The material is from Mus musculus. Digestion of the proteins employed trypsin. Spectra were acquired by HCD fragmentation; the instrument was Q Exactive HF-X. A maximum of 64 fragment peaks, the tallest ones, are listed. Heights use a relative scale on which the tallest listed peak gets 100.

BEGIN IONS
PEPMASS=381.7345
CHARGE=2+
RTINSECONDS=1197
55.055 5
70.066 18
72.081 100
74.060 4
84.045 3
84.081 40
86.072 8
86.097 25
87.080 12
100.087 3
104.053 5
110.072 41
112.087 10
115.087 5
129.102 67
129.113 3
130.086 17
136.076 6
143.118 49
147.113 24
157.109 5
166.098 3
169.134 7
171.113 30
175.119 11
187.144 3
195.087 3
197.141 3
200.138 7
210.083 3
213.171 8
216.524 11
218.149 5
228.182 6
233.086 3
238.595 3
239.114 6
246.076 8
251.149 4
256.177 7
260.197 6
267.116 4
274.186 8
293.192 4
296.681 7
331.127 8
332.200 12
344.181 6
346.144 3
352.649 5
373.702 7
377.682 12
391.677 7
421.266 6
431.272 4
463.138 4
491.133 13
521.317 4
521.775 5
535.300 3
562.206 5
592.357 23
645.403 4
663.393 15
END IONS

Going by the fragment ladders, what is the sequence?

With m/z 381.7345 and charge 2+, the precursor has a neutral mass of 761.454 Da.

Here is the y series, read from the C-terminus and starting from water plus a proton (19.018):
y1 147.113: +128.095 = K
y2 218.149: +71.036 = A
y4 521.317: +303.168 = a gap, perhaps F + R
y5 592.357: +71.040 = A
y6 663.393: +71.036 = A
What remains between the final y ion and the whole peptide (MH+)? 99.07 = V

That gives VAA<303.168>AK; these steps do not settle the rest.

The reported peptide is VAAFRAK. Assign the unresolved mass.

FR weighs 303.170, for the gap of 303.168.
Peptide mass: 761.455 Da (calculated).

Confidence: 0.99
Fragment assignments:
| m/z | ion |
|---|---|
| 72.081 | V immonium |
| 84.081 | K-NH3 immonium |
| 112.087 | R-NH3 immonium |
| 129.102 | y1-H2O |
| 129.113 | R immonium |
| 130.086 | y1-NH3 |
| 143.118 | a2 |
| 147.113 | y1 |
| 171.113 | b2 |
| 200.138 | y2-H2O |
| 218.149 | y2 |
| 296.681 | y5^2 |
| 332.200 | y6^2 |
| 521.317 | y4 |
| 592.357 | y5 |
| 663.393 | y6 |